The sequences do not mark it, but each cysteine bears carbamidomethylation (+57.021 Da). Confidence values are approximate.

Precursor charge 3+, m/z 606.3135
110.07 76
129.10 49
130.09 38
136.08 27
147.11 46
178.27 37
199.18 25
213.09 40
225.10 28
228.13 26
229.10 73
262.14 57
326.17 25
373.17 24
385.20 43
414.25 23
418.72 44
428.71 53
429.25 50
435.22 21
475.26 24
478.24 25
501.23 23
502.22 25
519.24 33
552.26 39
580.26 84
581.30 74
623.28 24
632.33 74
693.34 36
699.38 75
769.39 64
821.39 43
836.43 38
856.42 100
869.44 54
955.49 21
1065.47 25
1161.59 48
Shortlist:
1) LNQNSVPDIHGVEAPAR (90%)
Molecular formula: C77H125N25O26
Monoisotopic mass: 1815.9228 Da
Cleavages seen: 6 of 16
Species: Homo sapiens
Termini: one end was not made by the enzyme
Order not shown by the fragments: L1-N2, Q3-V6, P7-D8, G11-E13, A14-R17
Peak identities: imm. H at 110.07, b(2) at 228.13, int. PDI at 326.17, y(4) at 414.25, y(8)^2 at 418.72, y(9)^2 at 475.26, y(11)^2 at 581.30, b(13)-18^2 at 693.34, y(7) at 699.38, y(8) at 836.43, y(11) at 1161.59

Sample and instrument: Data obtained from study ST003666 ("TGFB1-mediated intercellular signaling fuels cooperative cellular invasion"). The sample is from Homo sapiens. Sample details: material: conditioned medium; strain: leader subpopulation. The proteins had been digested by trypsin. MS instrument: Thermo Orbitrap Fusion Lumos Tribrid | fragmentation: HCD.